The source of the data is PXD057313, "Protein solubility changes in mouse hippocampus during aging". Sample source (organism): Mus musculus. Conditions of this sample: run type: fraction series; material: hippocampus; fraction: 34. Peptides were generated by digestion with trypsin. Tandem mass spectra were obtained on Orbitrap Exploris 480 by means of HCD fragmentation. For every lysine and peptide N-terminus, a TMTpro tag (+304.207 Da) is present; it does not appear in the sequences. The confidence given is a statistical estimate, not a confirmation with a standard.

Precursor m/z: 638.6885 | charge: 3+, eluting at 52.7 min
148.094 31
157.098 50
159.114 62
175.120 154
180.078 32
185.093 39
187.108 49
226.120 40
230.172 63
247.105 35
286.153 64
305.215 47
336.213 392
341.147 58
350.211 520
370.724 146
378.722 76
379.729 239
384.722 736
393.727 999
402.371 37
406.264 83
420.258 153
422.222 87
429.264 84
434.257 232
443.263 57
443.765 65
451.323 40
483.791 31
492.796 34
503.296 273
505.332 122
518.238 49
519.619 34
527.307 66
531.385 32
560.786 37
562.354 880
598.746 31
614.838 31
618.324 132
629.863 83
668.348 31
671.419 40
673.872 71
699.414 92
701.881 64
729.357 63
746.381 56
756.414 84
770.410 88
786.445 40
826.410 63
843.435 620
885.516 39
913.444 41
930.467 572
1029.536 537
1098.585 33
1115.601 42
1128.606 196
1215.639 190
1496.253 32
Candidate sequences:
  TVGHSVVSPQDTVQR (0.99)
Modified residues: only the fixed ones | Molecular formula: C75[13C]7H137N23[15N]2O27 | Monoisotopic mass: 1913.0291 Da | Precursor mass error: +7.6 ppm | Bonds covered: 12 of 14 | Protein's organism: Mus musculus | Neutral mass: 1913.044 Da | Residues whose order the peaks leave open: T12-Q14
Fragment annotation:
* 175.120 = y1+
* 503.296 = y4+
* 618.324 = y5+
* 746.381 = y6+
* 843.435 = y7+
* 422.222 = y7++
* 930.467 = y8+
* 1029.536 = y9+
* 1128.606 = y10+
* 1215.639 = y11+
* 406.264 = b1+
* 505.332 = b2+
* 562.354 = b3+
* 699.414 = b4+
* 350.211 = b4++
* 786.445 = b5+
* 393.727 = b5++
* 885.516 = b6+
* 443.263 = b6++
* 492.796 = b7++
* 286.153 = y2-NH3+
* 729.357 = y6-NH3+
* 826.410 = y7-NH3+
* 913.444 = y8-NH3+
* 384.722 = b5-H2O++
* 434.257 = b6-H2O++
* 483.791 = b7-H2O++
* 527.307 = b8-H2O++
* 671.419 = a4+
* 157.098 = internal VG
* 159.114 = internal SV-CO
* 185.093 = internal SP
* 187.108 = internal SV
* 226.120 = internal PQ
* 341.147 = internal PQD
* 305.215 = intact tag